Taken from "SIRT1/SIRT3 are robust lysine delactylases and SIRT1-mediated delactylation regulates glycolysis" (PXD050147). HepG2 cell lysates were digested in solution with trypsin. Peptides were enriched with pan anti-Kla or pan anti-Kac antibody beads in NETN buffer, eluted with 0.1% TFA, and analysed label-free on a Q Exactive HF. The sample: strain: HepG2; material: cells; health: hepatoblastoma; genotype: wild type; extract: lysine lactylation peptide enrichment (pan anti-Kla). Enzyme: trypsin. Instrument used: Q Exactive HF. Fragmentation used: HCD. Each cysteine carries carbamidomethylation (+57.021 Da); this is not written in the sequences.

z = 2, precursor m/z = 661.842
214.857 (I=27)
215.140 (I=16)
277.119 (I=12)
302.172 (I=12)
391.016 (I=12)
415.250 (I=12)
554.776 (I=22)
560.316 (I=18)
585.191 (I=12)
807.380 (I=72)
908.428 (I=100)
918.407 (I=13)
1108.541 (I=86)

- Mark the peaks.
  560.316 -> y5, 807.380 -> y7, 908.428 -> y8, 1108.541 -> y9, 554.776 -> y9++, 215.140 -> b2, 302.172 -> b5++

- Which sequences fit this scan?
  1. TIK[+72.0211]TSCGNITR - 90%

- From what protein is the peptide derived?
  Zinc finger protein 687 (ZNF687, Q8N1G0), residues 334 to 344.

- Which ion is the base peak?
  At m/z 908.428: y8, corresponding to the last 8 residues (TSCGNITR), charge 1+.